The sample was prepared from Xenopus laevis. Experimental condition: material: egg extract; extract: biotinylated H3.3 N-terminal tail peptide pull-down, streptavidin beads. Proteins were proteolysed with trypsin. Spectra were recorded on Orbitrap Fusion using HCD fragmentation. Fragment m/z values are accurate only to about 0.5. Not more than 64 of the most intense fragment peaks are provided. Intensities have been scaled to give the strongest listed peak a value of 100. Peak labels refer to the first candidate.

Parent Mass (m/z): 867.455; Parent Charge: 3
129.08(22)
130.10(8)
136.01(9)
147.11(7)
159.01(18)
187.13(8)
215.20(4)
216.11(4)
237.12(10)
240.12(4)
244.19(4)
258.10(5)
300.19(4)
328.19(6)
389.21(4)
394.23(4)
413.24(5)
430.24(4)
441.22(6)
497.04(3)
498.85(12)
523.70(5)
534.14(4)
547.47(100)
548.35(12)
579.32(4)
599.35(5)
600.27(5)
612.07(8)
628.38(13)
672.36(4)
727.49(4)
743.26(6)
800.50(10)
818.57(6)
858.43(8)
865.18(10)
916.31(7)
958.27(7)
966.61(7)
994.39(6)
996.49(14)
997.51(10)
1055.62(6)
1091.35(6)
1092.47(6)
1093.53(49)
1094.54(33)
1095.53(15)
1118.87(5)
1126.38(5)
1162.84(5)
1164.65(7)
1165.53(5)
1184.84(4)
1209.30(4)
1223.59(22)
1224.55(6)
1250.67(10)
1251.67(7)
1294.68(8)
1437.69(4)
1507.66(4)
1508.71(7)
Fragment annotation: 672.36 -> y6, 800.50 -> y7, 996.49 -> y9, 498.85 -> y9²⁺, 1093.53 -> y10, 547.47 -> y10²⁺, 1164.65 -> y11, 244.19 -> b2, 1250.67 -> b11, 1507.66 -> b13, 136.01 -> Y immonium, 159.01 -> W immonium, 997.51 -> y9 M+1, 1094.54 -> y10 M+1, 1165.53 -> y11 M+1, 1251.67 -> b11 M+1
Call: KDVSINTVTYEWAPPVQNQALAR
Probability: 90%
Could also be: none
Mods: none